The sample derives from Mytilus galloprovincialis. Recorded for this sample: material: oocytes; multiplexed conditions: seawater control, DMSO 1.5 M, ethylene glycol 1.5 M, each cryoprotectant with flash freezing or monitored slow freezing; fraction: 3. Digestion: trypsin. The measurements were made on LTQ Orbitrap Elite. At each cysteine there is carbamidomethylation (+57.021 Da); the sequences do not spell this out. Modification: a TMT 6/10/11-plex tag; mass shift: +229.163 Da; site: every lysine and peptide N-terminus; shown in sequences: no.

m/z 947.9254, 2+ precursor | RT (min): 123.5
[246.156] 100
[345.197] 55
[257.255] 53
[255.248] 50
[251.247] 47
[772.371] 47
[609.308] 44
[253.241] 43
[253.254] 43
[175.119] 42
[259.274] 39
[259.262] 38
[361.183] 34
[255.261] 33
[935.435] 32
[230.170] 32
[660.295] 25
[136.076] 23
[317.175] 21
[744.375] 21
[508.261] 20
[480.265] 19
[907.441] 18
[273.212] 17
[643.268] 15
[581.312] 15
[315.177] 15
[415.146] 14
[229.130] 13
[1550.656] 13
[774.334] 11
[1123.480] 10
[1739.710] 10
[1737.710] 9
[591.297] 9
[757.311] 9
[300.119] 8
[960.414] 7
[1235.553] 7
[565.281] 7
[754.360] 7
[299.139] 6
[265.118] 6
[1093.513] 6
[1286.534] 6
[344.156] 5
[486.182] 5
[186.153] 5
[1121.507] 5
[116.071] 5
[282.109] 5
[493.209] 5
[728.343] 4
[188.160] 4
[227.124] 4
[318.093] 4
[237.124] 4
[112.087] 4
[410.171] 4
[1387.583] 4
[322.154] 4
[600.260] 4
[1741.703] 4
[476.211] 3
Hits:
1) DYTYYWNPSDDAR - high, 99%
Modified residues: only the fixed ones
Monoisotopic mass: 1893.8372 Da
Bond coverage: 11 of 12
Source protein: Tetraspanin-18 (MGAL_10B049600, A0A8B6H2G9)
Residues: 434-446
Taxon: Mytilus galloprovincialis
Observed mass: 1893.836 Da
Peak identities: 112.087 = imm(R-17); 136.076 = imm(Y); 175.119 = y(1); 229.130 = y(2)-17; 230.170 = whole tag; 237.124 = internal YT-28; 246.156 = y(2); 265.118 = internal YT; 282.109 = internal PSD-18; 300.119 = internal PSD; 318.093 = internal SDD; 344.156 = y(3)-17; 345.197 = b(1); 361.183 = y(3); 415.146 = internal PSDD; 476.211 = y(4); 480.265 = a(2); 486.182 = internal PSDDA; 508.261 = b(2); 581.312 = a(3); 591.297 = b(3)-18; 609.308 = b(3); 643.268 = y(6)-17; 660.295 = y(6); 744.375 = a(4); 754.360 = b(4)-18; 757.311 = y(7)-17; 772.371 = b(4); 774.334 = y(7); 907.441 = a(5); 935.435 = b(5); 960.414 = y(8); 1093.513 = a(6); 1121.507 = b(6); 1123.480 = y(9); 1235.553 = b(7); 1286.534 = y(10); 1387.583 = y(11); 1550.656 = y(12)